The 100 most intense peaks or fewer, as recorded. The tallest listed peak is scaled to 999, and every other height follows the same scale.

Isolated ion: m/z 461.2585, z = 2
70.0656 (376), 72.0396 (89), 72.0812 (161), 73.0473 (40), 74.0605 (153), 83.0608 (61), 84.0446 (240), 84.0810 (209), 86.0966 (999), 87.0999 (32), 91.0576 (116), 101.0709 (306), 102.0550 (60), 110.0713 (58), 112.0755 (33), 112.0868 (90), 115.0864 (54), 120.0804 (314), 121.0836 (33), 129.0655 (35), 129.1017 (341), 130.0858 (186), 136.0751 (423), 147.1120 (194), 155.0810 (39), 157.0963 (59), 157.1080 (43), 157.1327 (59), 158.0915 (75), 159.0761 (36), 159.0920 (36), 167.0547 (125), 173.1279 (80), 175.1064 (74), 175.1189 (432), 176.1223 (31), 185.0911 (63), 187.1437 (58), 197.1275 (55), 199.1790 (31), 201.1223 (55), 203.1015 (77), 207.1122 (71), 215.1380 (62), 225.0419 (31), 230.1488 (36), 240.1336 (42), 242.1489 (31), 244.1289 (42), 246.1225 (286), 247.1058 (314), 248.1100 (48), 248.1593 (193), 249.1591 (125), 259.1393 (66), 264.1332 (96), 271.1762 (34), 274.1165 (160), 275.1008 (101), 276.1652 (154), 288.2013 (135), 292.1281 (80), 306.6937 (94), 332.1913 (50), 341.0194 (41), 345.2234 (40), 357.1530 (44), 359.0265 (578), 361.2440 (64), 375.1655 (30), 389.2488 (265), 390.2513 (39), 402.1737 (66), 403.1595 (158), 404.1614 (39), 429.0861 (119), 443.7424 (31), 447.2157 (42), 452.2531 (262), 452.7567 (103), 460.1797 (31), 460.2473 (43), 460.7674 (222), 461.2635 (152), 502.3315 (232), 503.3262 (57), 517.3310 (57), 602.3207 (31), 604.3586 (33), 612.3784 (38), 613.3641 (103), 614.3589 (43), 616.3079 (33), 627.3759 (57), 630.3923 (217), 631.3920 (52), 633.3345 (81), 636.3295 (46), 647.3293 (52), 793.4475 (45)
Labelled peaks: 175.1189 [y(1)], 276.1652 [y(2)], 389.2488 [y(3)], 502.3315 [y(4)], 630.3923 [y(5)], 793.4475 [y(6)], 292.1281 [b(2)], 157.1080 [y(1)-H2O], 158.0915 [y(1)-NH3], 259.1393 [y(2)-NH3], 612.3784 [y(5)-H2O], 613.3641 [y(5)-NH3], 306.6937 [y(5)-H2O 2+], 274.1165 [b(2)-H2O], 275.1008 [b(2)-NH3], 402.1737 [b(3)-H2O], 403.1595 [b(3)-NH3], 101.0709 [a(1)], 264.1332 [a(2)], 452.2531 [parent-H2O 2+], 74.0605 [immonium T], 84.0446 [immonium Q-NH3], 86.0966 [immonium L/I], 112.0868 [immonium R-NH3], 136.0751 [immonium Y], 87.0999 [immonium L/I isotope], 176.1223 [y(1) isotope], 390.2513 [y(3) isotope], 404.1614 [b(3)-NH3 isotope], 452.7567 [parent-H2O 2+ isotope], 631.3920 [y(5) isotope]
Assignment: QYQILTR
Match probability: 99%
Elemental formula: C41H68N12O12 | Calculated monoisotopic mass: 920.5080 Da | Bond coverage: 6 of 6 | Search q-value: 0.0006

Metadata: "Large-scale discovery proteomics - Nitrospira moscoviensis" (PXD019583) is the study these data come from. Sample organism: Nitrospira moscoviensis. Conditions of this sample: run type: fraction series; strain: M-1; genome: NZ_CP011801.1; material: cells; medium: NOB mineral salts medium with nitrite; setting: membrane bioreactor, steady state; extract: soluble protein fraction, high pH reversed-phase fractionated; fraction: high pH fraction 3. Protease: trypsin. Data acquired on Q Exactive.